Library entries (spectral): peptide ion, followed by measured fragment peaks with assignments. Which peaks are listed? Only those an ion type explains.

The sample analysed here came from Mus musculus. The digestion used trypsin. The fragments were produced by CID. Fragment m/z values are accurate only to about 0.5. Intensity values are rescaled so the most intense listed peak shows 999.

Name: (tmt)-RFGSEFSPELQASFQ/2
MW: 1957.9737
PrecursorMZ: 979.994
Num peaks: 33
293.97 55 y2
386.28 42 b1
452.19 39 y4
580.15 51 y5
633.62 155 b9²⁺
690.30 103 b10²⁺
693.12 62 y6
754.40 673 b11²⁺
789.83 699 b12²⁺
806.24 164 b5
833.34 999 b13²⁺
906.79 677 b14²⁺
919.26 279 y8
925.36 57 a6
953.46 343 b6
954.39 23 b6 isotope
970.67 384 p-H2O²⁺
1006.44 75 y9
1012.42 49 a7
1023.22 112 b7-NH3
1040.42 363 b7
1153.32 43 y10
1266.37 313 b9
1362.57 25 b10-NH3
1379.65 280 b10
1507.64 174 b11
1508.64 43 b11 isotope
1573.60 28 y14
1578.61 127 b12
1647.57 23 b13-H2O
1665.70 137 b13
1666.64 54 b13 isotope
1812.67 96 b14
Confidence in the match: confident

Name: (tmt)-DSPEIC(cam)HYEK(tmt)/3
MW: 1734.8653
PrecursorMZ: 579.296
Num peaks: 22
376.31 290 y1
377.39 68 y1 isotope
386.41 106 b5²⁺
403.43 596 y7³⁺ or y4²⁺
483.45 345 y5²⁺
505.22 765 y2
506.16 230 y2 isotope
534.93 999 b7²⁺
539.99 462 y6²⁺
573.48 825 p-H2O³⁺
616.22 330 b8²⁺
658.21 392 b4
659.28 198 b4 isotope
668.37 827 y3
669.36 327 y3 isotope
680.84 195 b9²⁺
771.39 359 b5
772.39 113 b5 isotope
805.26 262 y4
806.21 122 y4 isotope
931.32 451 b6
932.46 221 b6 isotope
Confidence in the match: confident

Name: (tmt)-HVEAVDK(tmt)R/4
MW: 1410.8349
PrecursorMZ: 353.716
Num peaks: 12
175.14 21 y1
184.19 95 b1²⁺
298.19 149 b3²⁺
339.33 184 a1
367.13 504 b1
368.14 57 b1 isotope
409.34 414 y5²⁺
464.87 140 y6-H2O²⁺
466.20 67 b2
467.25 14 b2 isotope
473.79 999 y6²⁺
523.35 279 y7²⁺
Confidence in the match: probable

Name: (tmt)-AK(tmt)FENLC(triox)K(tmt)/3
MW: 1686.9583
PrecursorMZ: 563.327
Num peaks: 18
301.18 44 b1
329.66 128 b2²⁺
376.22 354 y1
377.26 46 y1 isotope
403.26 151 b3²⁺
467.70 285 b4²⁺
509.16 77 y2-H2O
510.13 12 y2-H2O isotope
524.79 258 b5²⁺
527.10 295 y2
528.25 94 y2 isotope
557.46 999 p-H2O³⁺
572.18 96 b6-H2O²⁺
581.32 903 b6²⁺
640.18 68 y3
641.04 17 y3 isotope
656.90 58 b7²⁺
694.21 71 y7²⁺
Confidence in the match: probable

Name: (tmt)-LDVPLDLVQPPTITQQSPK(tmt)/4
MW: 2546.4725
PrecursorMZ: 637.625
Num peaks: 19
237.18 28 y2²⁺
376.21 31 y1
473.23 290 y2
474.16 60 y2 isotope
498.37 358 b7²⁺
547.97 999 b8²⁺
557.11 27 b3
560.24 83 y3
561.30 20 y3 isotope
611.94 114 b9²⁺
614.90 31 y9²⁺
663.48 703 y10²⁺
688.26 26 y4
727.52 303 y11²⁺
767.48 24 b5
777.08 26 y12²⁺
995.34 49 b7
996.38 13 b7 isotope
1038.25 26 b17²⁺
Confidence in the match: confident